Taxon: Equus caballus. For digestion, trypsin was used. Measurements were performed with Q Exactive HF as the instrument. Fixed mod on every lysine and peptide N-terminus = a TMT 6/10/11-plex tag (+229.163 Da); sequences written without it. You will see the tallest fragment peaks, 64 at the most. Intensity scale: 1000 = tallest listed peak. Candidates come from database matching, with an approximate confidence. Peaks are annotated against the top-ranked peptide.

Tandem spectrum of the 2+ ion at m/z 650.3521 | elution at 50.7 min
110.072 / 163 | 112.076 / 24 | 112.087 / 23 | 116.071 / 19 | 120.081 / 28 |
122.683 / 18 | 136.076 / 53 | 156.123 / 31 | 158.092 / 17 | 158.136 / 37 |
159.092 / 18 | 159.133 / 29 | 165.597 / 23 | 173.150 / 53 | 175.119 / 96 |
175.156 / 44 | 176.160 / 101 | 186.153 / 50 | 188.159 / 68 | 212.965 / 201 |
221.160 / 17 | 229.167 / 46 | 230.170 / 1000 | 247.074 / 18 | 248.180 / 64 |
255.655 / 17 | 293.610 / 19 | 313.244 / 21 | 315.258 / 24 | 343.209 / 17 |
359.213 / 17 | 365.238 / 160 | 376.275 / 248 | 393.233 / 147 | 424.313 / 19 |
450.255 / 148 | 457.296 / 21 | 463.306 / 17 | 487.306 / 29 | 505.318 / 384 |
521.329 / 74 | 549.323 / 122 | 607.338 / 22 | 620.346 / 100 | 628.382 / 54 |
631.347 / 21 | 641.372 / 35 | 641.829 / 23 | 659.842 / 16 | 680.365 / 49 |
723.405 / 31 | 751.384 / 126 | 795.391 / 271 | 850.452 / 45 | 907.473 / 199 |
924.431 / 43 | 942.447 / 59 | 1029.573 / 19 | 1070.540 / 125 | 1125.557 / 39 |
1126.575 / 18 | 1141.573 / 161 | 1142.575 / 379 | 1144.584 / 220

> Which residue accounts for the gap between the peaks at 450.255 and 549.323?
The residue matching the gap of 99.068 is valine (V), residue mass 99.068.

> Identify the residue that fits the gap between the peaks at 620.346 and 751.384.
The gap equals 131.038 and corresponds to methionine (M), which has a residue mass of 131.040.

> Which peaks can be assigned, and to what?
y1 +K = 376.275, y2 +E = 505.318, y3 +D = 620.346, y4 +M = 751.384, y5 +V = 850.452, y6 +G = 907.473, b1 +Y = 393.233, b2 +G = 450.255, b3 +V = 549.323, b4 +M = 680.365, b5 +D = 795.391, b6 +E = 924.431, y2-18 = 487.306, a1 = 365.238, a3 = 521.329, immonium Y = 136.076, cleaved tag = 230.170

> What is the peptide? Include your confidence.
1. YGVMDEK (0.99)

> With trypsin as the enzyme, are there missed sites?
Zero missed sites.

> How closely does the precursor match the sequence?
A theoretical m/z of 650.3546 puts the error at -3.8 ppm.

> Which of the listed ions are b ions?
b1, b2, b3, b4, b5 and b6.